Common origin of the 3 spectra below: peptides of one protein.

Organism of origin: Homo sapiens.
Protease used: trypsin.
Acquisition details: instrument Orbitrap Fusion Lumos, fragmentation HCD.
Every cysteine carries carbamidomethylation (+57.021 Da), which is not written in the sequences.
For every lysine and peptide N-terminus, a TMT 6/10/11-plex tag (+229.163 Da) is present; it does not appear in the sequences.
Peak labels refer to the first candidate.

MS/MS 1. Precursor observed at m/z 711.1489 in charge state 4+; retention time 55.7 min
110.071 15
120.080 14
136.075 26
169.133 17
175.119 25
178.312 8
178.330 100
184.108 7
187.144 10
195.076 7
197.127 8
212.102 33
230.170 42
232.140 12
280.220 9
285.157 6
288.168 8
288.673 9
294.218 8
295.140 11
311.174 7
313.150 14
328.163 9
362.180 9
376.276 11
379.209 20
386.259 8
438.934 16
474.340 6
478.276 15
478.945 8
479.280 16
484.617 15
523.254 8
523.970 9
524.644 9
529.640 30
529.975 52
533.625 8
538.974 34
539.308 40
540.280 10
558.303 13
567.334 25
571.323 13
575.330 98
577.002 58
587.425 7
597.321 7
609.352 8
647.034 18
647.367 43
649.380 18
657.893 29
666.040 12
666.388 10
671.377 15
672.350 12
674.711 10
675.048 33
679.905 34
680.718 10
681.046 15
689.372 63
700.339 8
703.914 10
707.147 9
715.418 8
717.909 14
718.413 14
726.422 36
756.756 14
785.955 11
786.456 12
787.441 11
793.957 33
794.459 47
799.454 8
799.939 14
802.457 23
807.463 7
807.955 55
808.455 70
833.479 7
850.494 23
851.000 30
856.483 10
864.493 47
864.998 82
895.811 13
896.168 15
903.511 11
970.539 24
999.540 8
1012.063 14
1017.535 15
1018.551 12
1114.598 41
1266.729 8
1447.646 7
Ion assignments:
175.119	y1+ +R
232.140	y2+ +G
379.209	y3+ +F
478.276	y4+ +V
575.330	y5+ +P
288.168	y5++
689.372	y6+ +N
802.457	y7+ +L
903.511	y8+ +T
1017.535	y9+ +N
1114.598	y10+ +P
587.425	b1+ +K
294.218	b1++
657.893	b7++
438.934	b7+++
726.422	b8++ +H
484.617	b8+++
807.955	b9++ +Y
538.974	b9+++
864.493	b10++ +I
647.034	b12+++ +PN
680.718	b13+++ +T
718.413	b14+++ +L
362.180	y3-NH3+
558.303	y5-NH3+
672.350	y6-NH3+
999.540	y9-H2O+
649.380	b7-NH3++
717.909	b8-NH3++
1012.063	b13-NH3++
295.140	PNT-H2O internal
311.174	NPV internal
313.150	PNT internal
540.280	PNTLN internal
110.071	immonium H
120.080	immonium F
136.075	immonium Y
230.170	whole tag
539.308	b9+++ isotope
808.455	b9++ isotope
864.998	b10++ isotope
Top candidate: KVIEDRDHYIPNTLNPVFGR (0.99)

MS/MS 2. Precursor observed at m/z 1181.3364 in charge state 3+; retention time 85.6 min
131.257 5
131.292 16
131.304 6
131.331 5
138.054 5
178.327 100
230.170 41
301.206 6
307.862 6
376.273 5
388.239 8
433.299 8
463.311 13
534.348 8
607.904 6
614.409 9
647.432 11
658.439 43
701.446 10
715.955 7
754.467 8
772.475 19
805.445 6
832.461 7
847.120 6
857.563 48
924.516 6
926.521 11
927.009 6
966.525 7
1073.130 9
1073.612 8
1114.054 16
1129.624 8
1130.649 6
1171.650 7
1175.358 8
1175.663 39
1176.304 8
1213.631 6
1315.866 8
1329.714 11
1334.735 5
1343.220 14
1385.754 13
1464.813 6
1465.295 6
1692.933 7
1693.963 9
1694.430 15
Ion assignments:
376.273	y1+ +K
463.311	y2+ +S
534.348	y3+ +A
647.432	y4+ +L
857.563	y6+ +PL
607.904	y7++ +K
1315.866	y8+ +T
658.439	y8++
715.955	y9++ +D
1073.130	y15++
1130.649	y16++ +D
1385.754	y20++
1464.813	y22++ +SA
301.206	b1+ +A
388.239	b2+ +S
614.409	b4+ +LL
701.446	b5+ +S
772.475	b6+ +A
805.445	b13++
926.521	b15++ +IE
1114.054	b18++ +MED
1343.220	b20++ +TK
754.467	b6-H2O+
1175.663	p-NH3+++
230.170	whole tag
Top candidate: ASLLSAPPCRDIVIEMEDTKPLLASK (0.99)

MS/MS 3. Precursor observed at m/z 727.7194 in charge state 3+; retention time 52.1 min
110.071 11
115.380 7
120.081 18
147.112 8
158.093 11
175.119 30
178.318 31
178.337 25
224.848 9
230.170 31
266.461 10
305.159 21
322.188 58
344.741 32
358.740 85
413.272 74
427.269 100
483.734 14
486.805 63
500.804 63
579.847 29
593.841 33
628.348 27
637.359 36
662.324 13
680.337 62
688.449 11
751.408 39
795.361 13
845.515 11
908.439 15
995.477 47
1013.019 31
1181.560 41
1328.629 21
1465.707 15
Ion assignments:
175.119	y1+ +R
322.188	y2+ +F
680.337	y5+ +QTE
795.361	y6+ +D
908.439	y7+ +I
995.477	y8+ +S
1181.560	y9+ +W
1328.629	y10+ +F
358.740	b2++ +KE
427.269	b3++ +H
500.804	b4++ +F
593.841	b5++ +W
637.359	b6++ +S
751.408	b8++ +ID
158.093	y1-NH3+
305.159	y2-NH3+
662.324	y5-H2O+
628.348	b6-H2O++
110.071	immonium H
120.081	immonium F
230.170	whole tag
Top candidate: KEHFWSIDQTEFR (0.99)

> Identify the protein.
Myoferlin (MYOF, Q9NZM1).